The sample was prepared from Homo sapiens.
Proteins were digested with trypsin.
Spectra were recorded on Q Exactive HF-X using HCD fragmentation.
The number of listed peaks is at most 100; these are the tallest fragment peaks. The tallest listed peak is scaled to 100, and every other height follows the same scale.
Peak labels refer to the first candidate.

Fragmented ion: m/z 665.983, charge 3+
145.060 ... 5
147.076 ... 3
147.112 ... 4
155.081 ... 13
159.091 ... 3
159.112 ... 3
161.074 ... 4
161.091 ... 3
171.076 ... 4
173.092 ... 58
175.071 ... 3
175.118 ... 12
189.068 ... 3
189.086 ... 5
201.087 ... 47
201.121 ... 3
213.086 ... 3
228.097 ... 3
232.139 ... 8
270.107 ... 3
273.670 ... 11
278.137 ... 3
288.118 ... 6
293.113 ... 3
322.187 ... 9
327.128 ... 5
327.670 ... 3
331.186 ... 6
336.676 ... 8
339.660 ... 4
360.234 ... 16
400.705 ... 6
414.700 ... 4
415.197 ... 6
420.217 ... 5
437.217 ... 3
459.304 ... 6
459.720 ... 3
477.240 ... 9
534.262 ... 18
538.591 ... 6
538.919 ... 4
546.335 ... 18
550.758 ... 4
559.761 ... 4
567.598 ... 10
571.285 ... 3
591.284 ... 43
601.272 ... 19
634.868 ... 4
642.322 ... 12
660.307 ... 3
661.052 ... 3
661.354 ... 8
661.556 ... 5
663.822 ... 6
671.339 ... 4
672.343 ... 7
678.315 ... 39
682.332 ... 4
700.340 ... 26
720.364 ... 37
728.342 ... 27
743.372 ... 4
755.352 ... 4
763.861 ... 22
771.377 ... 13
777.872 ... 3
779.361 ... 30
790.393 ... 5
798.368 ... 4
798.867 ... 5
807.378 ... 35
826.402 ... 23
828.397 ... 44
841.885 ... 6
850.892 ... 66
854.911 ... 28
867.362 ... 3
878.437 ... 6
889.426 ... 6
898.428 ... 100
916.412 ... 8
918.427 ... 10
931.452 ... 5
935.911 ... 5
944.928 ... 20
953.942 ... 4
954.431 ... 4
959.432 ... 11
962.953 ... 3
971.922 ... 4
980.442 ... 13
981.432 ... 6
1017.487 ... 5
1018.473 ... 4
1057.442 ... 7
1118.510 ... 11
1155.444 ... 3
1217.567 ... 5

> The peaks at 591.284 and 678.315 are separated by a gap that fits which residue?
For a gap of 87.031, the match is serine (S), with residue mass 87.032.

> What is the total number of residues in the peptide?
The peptide is 20 residues long.

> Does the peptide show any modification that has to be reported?
No, none.

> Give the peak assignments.
y(1)	175.118
y(4)	420.217
y(5)	477.240
y(6)	534.262
y(7)	591.284
y(8)	678.315
y(8)^2	339.660
y(9)	779.361
y(10)	878.437
y(13)^2	663.822
y(14)^2	720.364
y(15)^2	777.872
y(17)^2	854.911
y(18)^2	898.428
y(19)^2	962.953
b(2)	201.087
b(3)	288.118
b(8)	826.402
b(10)	1118.510
b(10)^2	559.761
b(11)	1217.567
y(18)-H2O^2	889.426
y(19)-H2O^2	953.942
y(19)-NH3^2	954.431
b(3)-H2O	270.107
b(4)-H2O	327.128
b(10)-H2O^2	550.758
a(2)	173.092
parent-NH3^3	660.307
int(SG)	145.060
int(GP)	155.081
int(TS-CO)	161.091
int(TS-H2O)	171.076
int(TS)	189.086
int(VT)	201.121
int(PD)	213.086
int(YE)	293.113

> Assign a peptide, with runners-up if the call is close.
AESGPDLRYEVTSGGGGTSR, 99%